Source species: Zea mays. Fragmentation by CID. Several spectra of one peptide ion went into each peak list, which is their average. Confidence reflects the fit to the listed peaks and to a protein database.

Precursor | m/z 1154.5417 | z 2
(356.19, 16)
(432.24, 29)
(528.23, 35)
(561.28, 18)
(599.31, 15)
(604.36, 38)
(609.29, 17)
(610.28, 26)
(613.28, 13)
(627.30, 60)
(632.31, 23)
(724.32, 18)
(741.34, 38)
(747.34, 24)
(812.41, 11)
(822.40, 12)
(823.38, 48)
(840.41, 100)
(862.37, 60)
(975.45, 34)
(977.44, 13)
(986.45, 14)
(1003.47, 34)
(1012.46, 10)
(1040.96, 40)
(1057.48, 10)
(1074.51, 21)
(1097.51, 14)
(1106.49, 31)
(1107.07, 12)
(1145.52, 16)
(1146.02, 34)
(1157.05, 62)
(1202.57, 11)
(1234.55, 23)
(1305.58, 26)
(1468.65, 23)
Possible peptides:
* NLGAGDVNVYAQMIDDAEGLDK - 99%
Chemical formula: C97H154N26O37S; Matched intensity: 87%; Bond coverage: 17 of 21
Fragment assignments: 840.41 b9; 862.37 y8; 627.30 b7; 823.38 b9-17; 1040.96 y20^2+; 741.34 b8; 528.23 b6; 975.45 y9; 1003.47 b10; 1146.02 parent-17^2+; 1106.49 y10; 432.24 y4; 1305.58 y12; 610.28 b7-17; 747.34 y7; 1234.55 y11; 632.31 y6; 1468.65 y13; 1074.51 b11; 724.32 b8-17; 561.28 y5; 609.29 b7-18; 1145.52 parent-18^2+; 356.19 b4; 599.31 a7; 986.45 b10-17; 1097.51 y21^2+; 822.40 b9-18; 1202.57 b12; 812.41 a9; 1057.48 b11-17; 1012.46 y19^2+